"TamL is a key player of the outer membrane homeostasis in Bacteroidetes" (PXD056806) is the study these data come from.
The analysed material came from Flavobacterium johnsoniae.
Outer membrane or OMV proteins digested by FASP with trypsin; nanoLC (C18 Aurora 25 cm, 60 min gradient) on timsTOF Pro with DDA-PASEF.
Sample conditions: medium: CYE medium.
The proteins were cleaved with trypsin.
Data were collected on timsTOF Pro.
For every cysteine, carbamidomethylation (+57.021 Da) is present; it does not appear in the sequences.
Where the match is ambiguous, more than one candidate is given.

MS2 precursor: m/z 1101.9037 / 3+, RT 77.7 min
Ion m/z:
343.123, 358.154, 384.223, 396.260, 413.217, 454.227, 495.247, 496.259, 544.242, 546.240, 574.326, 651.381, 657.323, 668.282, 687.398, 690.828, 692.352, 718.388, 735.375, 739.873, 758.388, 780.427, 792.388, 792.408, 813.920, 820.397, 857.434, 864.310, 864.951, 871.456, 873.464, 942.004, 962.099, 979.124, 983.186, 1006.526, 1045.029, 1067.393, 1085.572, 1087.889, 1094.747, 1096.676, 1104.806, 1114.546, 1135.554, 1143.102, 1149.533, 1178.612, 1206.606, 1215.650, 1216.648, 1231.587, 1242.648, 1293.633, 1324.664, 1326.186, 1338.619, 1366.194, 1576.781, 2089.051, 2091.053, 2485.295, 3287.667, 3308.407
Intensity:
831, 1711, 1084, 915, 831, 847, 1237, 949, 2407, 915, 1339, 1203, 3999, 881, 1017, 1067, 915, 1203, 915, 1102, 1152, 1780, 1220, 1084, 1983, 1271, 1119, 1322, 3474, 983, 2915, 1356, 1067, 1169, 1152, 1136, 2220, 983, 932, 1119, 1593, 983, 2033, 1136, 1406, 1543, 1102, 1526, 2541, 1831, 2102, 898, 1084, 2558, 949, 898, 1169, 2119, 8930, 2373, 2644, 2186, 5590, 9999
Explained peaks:
* 574.326 = y5
* 687.398 = y6 +I
* 873.464 = y8 +DA
* 1135.554 = y10 +DF
* 1206.606 = y11 +A
* 1293.633 = y12 +S
* 690.828 = y13^2+ +S
* 1576.781 = y15 +PV
* 2089.051 = y20
* 1045.029 = y20^2+
* 1178.612 = y23^2+ +PGI
* 1242.648 = y24^2+ +K
* 358.154 = b3 +LED
* 544.242 = b4 +W
* 657.323 = b5 +I
* 820.397 = b6 +Y
* 1215.650 = b10
* 813.920 = b14^2+
* 792.388 = a6
* 396.260 = KPGI internal
* 1216.648 = b10 isotope
Candidate: LEDWIYKPGIPSNITPVSSADFDAIDAIQK
Estimated probability: 99%
Formula: C151H231N35O48; Precursor error: +5.5 ppm; Protein match: Aminopeptidase N (SAMN05444388_101383, A0A1M5GEV9); Species: Flavobacterium johnsoniae; Observed mass: 3302.689 Da; Stretches of unproven order: L1-D3, P8-I10, P11-I14, P16-V17, D21-F22, D23-A24, D26-K30